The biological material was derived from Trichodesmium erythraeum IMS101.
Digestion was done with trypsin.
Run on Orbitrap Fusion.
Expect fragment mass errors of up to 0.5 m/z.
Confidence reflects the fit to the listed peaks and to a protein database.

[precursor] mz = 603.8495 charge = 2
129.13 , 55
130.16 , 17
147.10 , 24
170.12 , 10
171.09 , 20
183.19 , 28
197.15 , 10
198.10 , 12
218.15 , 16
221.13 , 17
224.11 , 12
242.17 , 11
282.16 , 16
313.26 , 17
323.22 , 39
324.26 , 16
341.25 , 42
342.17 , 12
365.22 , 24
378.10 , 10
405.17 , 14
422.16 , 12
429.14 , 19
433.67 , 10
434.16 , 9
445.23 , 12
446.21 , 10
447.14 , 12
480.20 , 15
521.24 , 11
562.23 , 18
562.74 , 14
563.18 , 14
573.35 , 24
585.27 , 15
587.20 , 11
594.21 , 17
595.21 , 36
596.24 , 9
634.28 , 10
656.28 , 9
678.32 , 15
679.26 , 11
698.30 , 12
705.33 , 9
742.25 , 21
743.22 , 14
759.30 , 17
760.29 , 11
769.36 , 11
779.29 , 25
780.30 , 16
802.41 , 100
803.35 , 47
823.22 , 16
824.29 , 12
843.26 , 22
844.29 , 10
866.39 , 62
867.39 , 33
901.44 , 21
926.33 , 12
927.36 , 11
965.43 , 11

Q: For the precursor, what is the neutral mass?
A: 1205.684 Da, where the mass equals 2 times (m/z − 1.00728).

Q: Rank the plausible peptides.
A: KLVPALYQM[Oxidation]K
Conf.: 99%

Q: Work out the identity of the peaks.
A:
m/z 129.13: y1-H2O
m/z 147.10: y1
m/z 224.11: b2-H2O
m/z 242.17: b2
m/z 313.26: a3
m/z 323.22: b3-H2O
m/z 341.25: b3
m/z 405.17: y3-NH3
m/z 422.16: y3
m/z 433.67: y7 2+
m/z 585.27: y4
m/z 595.21: precursor-H2O 2+
m/z 698.30: y5
m/z 769.36: y6
m/z 866.39: y7
m/z 867.39: y7 M+1
m/z 965.43: y8